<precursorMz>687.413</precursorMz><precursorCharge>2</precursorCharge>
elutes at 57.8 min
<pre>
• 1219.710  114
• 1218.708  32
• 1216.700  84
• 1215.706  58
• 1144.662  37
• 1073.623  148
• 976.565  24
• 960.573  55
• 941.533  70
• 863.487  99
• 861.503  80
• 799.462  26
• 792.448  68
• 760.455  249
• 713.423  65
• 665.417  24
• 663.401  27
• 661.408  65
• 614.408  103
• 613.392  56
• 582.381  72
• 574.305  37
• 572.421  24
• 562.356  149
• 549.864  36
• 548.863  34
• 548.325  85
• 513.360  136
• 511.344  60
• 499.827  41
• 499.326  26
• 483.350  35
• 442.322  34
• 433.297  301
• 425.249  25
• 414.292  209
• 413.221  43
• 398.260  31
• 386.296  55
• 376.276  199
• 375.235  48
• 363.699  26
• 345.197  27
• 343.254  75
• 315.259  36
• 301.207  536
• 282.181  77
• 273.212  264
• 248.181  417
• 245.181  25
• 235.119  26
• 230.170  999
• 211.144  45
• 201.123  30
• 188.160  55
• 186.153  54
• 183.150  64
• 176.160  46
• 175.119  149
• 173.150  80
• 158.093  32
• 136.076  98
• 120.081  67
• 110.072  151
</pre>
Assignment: (tmt)-APIAMIDGK(tmt)
ID confidence: high, 99%
Modifications: a TMT 6/10/11-plex tag on the N-terminus and a TMT 6/10/11-plex tag on K9
Calculated mass: 1372.8154 Da
Matched intensity: 50%
Bonds covered: 8 of 8
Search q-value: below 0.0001
Fragment matches: 230.170 = intact tag, 273.212 = a1, 282.181 = PIA internal, 301.207 = b1, 376.276 = y1, 398.260 = b2, 413.221 = PIAM internal, 433.297 = y2, 483.350 = a3, 511.344 = b3, 548.325 = y3, 582.381 = b4, 661.408 = y4, 713.423 = b5, 792.448 = y5, 863.487 = y6, 941.533 = b7, 976.565 = y7, 1073.623 = y8
Apparently also in the isolation window: (tmt)-AIVTPTWK(tmt), charge 2, m/z 687.43; its peaks: 414.292 = b2, 513.360 = b3, 562.356 = y2, 614.408 = b4, 663.401 = y3, 760.455 = y4, 861.503 = y5, 960.573 = y6

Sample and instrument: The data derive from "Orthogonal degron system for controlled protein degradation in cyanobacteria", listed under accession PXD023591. Biological source: Synechococcus elongatus PCC 7942 = FACHB-805. Acetone precipitation, TFE-assisted reduction/alkylation, trypsin/LysC digestion, C18 StageTip cleanup, TMT labelling and pooling; nanoLC C18 125-min gradient on Q Exactive HF-X, top-15 HCD DDA. Peptides were generated by digestion with trypsin.